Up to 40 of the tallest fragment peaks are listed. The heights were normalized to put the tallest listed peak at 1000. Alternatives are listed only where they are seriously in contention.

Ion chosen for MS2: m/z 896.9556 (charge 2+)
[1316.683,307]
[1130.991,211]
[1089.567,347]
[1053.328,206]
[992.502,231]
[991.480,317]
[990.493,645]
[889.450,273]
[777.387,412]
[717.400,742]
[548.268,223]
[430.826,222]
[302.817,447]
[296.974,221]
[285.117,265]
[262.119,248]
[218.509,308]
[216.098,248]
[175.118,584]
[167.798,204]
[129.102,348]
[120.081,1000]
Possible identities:
  FNTNGGIVTGDGMGIALR [0.90]
PTMs: none | Theoretical neutral mass: 1791.8938 Da | Precursor mass error: +1.6 ppm | Matched intensity: 55% | Bonds covered: 7 of 17 | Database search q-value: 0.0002 | Measured neutral mass: 1791.897 Da | Stretches of unproven order: F1-N2, T3-N4, G5-I7, G10-D11, G12-L17
Ion assignments: {"imm F": 120.08, "y1": 175.12, "internal-NT": 216.10, "b2": 262.12, "y7": 717.40, "y9": 889.45, "y10": 990.49, "y11": 1089.57, "y14": 1316.68}

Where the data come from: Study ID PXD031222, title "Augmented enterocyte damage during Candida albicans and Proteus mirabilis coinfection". Organisms in this study: Candida albicans and Proteus mirabilis HI4320. Experimental condition: strain: HI4320; medium: KBM cell culture medium; treatment: none (unconditioned medium); time: 5 h. Proteins were proteolysed with trypsin. Data acquired on Q Exactive HF.